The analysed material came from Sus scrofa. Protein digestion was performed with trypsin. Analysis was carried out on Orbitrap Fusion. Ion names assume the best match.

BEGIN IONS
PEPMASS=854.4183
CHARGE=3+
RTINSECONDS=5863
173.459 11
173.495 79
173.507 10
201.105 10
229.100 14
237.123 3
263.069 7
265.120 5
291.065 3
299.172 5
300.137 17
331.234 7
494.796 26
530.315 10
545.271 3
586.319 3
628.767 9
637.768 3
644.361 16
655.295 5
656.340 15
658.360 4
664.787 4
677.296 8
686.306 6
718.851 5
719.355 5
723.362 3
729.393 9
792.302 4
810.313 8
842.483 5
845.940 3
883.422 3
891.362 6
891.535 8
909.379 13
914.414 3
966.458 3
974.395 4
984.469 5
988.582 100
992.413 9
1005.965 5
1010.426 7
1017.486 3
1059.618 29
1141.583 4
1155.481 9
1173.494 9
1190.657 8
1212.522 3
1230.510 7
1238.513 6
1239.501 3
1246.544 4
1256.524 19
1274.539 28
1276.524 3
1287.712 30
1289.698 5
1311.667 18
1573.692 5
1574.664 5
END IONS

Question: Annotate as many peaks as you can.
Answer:
331.234	y_3+
891.535	y_8+
988.582	y_9+
494.796	y_9++
1059.618	y_10+
530.315	y_10++
1190.657	y_11+
1287.712	y_12+
644.361	y_12++
291.065	b_2+
810.313	b_7+
909.379	b_8+
1010.426	b_9+
1173.494	b_10+
1274.539	b_11+
637.768	b_11++
686.306	b_12++
1573.692	b_14+
792.302	b_7-H2O+
891.362	b_8-H2O+
992.413	b_9-H2O+
1155.481	b_10-H2O+
1256.524	b_11-H2O+
628.767	b_11-H2O++
677.296	b_12-H2O++
263.069	a_2+
1246.544	a_11+
201.105	internal-PM-CO
229.100	internal-PM
237.123	internal-TY-CO
265.120	internal-TY
300.137	internal-PMA
545.271	internal-PGNYL
658.360	internal-PGNYLI

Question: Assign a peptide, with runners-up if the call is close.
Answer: EC[+58.0055]PEGHVVTYTPMAPGNYLIAIK - 99%

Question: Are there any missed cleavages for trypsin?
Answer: Missed cleavages: none.

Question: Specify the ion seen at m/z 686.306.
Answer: The m/z 686.306 peak is b_12++, meaning the first 12 residues (ECPEGHVVTYTP), charge 2+.

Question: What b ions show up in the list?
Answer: b2, b7, b8, b9, b10, b11, b12 and b14.

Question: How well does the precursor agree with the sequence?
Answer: With a calculated m/z of 854.4187, the error comes to -0.4 ppm.